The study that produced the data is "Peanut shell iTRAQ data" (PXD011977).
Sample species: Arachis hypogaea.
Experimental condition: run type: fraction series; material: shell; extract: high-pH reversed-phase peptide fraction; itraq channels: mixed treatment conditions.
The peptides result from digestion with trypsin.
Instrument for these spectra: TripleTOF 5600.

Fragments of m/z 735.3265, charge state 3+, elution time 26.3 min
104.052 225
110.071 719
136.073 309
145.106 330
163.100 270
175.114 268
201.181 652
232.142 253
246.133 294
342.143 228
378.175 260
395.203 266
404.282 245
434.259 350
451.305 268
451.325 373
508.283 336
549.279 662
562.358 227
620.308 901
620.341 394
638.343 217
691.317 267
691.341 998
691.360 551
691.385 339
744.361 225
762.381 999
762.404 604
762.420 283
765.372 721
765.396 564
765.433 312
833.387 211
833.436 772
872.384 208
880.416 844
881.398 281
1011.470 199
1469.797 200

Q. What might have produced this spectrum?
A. {"(itraq8)-EDAAAAMDNMDGAELYGR": "99%"}

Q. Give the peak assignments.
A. y2 at 232.142, y3 at 395.203, y4 at 508.283, y7 at 765.396, y8 at 880.416, y9 at 1011.470, b1 at 434.259, b2 at 549.279, b3 at 620.308, b4 at 691.360, b5 at 762.404, b6 at 833.436, y3-NH3 at 378.175, y4-NH3^2 at 246.133, y6-NH3 at 691.341, M immonium at 104.052, Y immonium at 136.073

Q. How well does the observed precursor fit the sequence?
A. theoretical_mz=735.3349; error=-11.4 ppm.

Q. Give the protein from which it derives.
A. RRM domain-containing protein (Ahy_A06g029867, A0A445CUG1), residues 269 to 286 (other genes whose proteins hold it: 1).

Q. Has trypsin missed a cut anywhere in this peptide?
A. There are none.